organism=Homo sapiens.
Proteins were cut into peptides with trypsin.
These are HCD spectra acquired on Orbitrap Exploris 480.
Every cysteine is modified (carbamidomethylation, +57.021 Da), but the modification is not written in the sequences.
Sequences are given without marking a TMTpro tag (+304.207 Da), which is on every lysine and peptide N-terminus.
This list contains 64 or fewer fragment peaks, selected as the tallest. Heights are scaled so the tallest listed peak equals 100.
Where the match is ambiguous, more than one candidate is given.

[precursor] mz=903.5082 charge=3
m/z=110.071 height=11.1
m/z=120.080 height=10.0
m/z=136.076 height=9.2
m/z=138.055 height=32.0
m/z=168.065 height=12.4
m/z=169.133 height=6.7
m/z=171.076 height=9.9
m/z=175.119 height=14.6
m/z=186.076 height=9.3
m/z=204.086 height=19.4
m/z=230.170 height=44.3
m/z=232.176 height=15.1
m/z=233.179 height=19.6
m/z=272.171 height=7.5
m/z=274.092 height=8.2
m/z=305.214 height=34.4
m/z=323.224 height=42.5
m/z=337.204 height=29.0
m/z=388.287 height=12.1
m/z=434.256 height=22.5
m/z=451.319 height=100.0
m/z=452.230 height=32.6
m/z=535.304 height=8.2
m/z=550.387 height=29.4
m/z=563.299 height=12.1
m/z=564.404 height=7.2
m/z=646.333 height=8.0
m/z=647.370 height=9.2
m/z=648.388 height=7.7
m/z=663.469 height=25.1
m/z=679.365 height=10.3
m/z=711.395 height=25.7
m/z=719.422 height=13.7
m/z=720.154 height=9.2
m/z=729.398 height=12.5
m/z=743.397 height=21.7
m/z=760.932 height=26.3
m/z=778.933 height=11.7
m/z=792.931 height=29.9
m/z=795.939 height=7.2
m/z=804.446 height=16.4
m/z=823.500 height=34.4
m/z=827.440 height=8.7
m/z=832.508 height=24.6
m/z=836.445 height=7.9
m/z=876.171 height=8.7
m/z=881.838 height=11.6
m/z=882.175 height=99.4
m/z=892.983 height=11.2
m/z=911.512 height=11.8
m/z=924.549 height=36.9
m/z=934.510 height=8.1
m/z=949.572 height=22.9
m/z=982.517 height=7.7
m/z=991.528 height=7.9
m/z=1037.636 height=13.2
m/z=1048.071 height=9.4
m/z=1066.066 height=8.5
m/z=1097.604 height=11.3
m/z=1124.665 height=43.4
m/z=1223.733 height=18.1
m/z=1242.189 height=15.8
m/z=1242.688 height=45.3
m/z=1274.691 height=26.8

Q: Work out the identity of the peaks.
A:
cleaved tag 305.214
b1 434.256
y1 451.319
a2 535.304
y2 550.387
b2 563.299
b3-CH4SO 646.333
y3 663.469
b6²⁺ 679.365
b7²⁺ 743.397
b8²⁺ 792.931
y4 823.500
b9-H2O²⁺ 827.440
b9²⁺ 836.445
precursor-CH4SO³⁺ 882.175
b10²⁺ 892.983
y5 924.549
b11-H2O²⁺ 934.510
y11²⁺ 949.572
y6 1037.636
y7 1124.665
y8 1223.733

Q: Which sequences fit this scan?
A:
1. EEM[+15.9949]TKNQVSLTCLVK (secure)

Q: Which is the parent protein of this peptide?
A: Immunoglobulin heavy constant gamma 2 (IGHG2, P01859), residues 235 to 249 (not unique: other genes encoding it, 2).